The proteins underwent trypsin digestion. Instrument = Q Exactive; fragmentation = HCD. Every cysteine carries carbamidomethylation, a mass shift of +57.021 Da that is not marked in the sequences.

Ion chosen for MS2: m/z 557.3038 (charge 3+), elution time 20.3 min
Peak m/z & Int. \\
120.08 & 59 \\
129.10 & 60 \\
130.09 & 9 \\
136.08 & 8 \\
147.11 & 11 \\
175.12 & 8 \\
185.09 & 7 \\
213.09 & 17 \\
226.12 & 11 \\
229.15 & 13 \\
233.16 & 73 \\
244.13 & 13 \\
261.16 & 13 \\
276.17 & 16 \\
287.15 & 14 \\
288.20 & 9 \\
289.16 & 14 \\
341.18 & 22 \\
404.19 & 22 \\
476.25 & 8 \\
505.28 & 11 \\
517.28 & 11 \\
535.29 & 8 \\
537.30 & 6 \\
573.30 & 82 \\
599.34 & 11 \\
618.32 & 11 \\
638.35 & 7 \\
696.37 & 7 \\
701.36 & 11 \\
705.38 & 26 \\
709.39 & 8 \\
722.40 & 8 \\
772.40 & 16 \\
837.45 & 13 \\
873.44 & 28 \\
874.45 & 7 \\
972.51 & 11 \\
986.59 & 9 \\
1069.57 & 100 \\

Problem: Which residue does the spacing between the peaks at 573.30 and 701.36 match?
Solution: Gap 128.06: glutamine (Q), residue mass 128.06.

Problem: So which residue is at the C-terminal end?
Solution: R (arginine).

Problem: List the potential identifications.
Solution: {"IFPDKPVTAQPAETR": "very high"}

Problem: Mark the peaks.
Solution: imm(F) at 120.08, y1 at 175.12, internal PD-CO at 185.09, internal PD at 213.09, internal QP at 226.12, a2 at 233.16, internal DK at 244.13, b2 at 261.16, y2 at 276.17, y5²⁺ at 287.15, b6-NH3²⁺ at 341.18, y4 at 476.25, y10²⁺ at 535.29, internal PDKPV at 537.30, y5 at 573.30, y11²⁺ at 599.34, internal PDKPVT at 638.35, y13-H2O²⁺ at 696.37, y6 at 701.36, y13²⁺ at 705.38, y7 at 772.40, y8 at 873.44, y9 at 972.51, y10 at 1069.57